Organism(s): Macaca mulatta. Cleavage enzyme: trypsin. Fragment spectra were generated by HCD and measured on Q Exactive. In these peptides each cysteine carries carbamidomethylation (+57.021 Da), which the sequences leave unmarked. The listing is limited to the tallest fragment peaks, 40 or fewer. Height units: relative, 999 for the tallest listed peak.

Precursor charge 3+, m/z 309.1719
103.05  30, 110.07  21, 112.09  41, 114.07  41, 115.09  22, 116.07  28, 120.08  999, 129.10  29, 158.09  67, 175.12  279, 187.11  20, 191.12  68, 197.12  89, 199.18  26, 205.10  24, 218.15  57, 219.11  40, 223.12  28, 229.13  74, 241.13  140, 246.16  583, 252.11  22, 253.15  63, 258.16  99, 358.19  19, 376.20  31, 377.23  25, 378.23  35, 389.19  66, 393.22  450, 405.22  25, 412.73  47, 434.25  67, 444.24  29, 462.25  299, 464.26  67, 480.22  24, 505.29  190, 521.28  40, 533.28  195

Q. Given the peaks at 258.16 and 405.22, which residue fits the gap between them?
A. It works out to 147.06, which fits phenylalanine (F) (residue mass 147.07).

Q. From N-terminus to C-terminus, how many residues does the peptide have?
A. A total of 8 residues.

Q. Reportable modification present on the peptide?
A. No, none to report.

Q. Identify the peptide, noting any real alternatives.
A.
* TRFGAFAR, almost certain

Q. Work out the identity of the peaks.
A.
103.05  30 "none", 110.07  21 "none", 112.09  41 "Imm-R-NH3", 114.07  41 "none", 115.09  22 "none", 116.07  28 "none", 120.08  999 "Imm-F", 129.10  29 "none", 158.09  67 "y1-NH3", 175.12  279 "y1", 187.11  20 "none", 191.12  68 "AF-CO internal", 197.12  89 "y3 2+", 199.18  26 "none", 205.10  24 "FG internal", 218.15  57 "none", 219.11  40 "AF internal", 223.12  28 "none", 229.13  74 "y2-NH3", 241.13  140 "b2-NH3", 246.16  583 "y2", 252.11  22 "none", 253.15  63 "none", 258.16  99 "b2", 358.19  19 "none", 376.20  31 "b7 2+", 377.23  25 "a3", 378.23  35 "none", 389.19  66 "none", 393.22  450 "y3", 405.22  25 "b3", 412.73  47 "y7 2+", 434.25  67 "a4", 444.24  29 "b4-H2O", 462.25  299 "b4", 464.26  67 "y4", 480.22  24 "none", 505.29  190 "a5", 521.28  40 "y5", 533.28  195 "b5"